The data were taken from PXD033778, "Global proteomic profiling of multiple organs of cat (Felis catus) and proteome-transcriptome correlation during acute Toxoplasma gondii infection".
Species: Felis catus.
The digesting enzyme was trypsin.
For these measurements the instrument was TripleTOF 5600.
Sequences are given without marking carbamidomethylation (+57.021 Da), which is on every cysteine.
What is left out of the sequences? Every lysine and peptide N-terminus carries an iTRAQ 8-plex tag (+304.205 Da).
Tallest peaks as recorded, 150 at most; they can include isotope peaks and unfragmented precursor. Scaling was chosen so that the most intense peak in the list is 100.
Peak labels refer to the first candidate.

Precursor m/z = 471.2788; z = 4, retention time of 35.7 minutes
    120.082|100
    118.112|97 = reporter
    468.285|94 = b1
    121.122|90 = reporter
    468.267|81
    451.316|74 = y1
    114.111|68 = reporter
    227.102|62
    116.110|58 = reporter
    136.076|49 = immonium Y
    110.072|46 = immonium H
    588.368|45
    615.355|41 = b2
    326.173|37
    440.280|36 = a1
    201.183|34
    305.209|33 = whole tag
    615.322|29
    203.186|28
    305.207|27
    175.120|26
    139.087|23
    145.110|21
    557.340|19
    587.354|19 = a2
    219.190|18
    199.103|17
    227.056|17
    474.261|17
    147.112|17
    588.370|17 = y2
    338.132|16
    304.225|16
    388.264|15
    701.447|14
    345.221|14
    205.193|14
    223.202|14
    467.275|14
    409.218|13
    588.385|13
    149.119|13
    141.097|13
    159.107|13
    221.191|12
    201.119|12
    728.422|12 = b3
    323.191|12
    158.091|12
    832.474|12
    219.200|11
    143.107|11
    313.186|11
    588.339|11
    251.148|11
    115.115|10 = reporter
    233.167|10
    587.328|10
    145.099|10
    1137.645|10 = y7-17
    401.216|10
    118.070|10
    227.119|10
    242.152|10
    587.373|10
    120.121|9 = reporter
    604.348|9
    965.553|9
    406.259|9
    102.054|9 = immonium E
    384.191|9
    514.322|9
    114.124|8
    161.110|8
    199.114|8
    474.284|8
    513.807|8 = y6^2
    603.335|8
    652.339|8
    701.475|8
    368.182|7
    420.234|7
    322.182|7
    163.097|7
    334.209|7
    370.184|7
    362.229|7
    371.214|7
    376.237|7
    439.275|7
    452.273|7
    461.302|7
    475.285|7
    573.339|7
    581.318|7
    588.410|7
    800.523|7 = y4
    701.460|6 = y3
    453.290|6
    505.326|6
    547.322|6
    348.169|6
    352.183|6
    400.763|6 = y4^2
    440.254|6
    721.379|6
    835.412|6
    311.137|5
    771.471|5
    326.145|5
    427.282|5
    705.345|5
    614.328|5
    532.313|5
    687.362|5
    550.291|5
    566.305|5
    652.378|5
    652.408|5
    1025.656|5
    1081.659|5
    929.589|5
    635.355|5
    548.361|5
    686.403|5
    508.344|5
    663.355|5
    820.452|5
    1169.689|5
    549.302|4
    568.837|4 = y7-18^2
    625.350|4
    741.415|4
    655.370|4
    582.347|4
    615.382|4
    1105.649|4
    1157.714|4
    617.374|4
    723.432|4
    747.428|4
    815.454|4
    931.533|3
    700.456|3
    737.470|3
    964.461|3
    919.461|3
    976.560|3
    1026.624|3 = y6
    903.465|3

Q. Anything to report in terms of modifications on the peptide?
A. No, none to report.

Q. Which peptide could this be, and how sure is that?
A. YFLQPEVLHK
ID confidence: 99%
Runners-up: n/a

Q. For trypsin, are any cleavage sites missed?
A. No, none.

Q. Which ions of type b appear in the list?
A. b1, b2 and b3.

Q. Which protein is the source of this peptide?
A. Neutral cholesterol ester hydrolase 1 (NCEH1, A0ABI7WPK8), residues 168 to 177.